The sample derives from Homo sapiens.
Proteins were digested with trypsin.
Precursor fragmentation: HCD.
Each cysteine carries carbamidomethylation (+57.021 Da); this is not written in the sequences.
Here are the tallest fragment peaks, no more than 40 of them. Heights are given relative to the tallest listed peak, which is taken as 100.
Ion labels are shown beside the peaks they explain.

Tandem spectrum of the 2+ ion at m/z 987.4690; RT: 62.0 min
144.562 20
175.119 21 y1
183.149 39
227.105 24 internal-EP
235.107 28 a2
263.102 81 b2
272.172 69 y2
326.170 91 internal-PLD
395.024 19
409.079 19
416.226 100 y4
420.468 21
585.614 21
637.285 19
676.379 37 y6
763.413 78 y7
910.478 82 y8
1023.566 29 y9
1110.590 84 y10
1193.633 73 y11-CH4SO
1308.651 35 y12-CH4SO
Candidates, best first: {"FDEPLDM[Oxidation]SLFSFIGSPR": "confident"}
Calculated monoisotopic mass: 1972.9241 Da
Mass error: -0.3 ppm
Matched intensity: 84%
Bonds covered: 9 of 16
Source protein: Hyaluronidase PH-20 (SPAM1, P38567)
Protein's organism: Homo sapiens
Measured neutral mass: 1972.923 Da
Order not shown by the fragments: F1-D2, E3-M7, F12-I13, G14-S15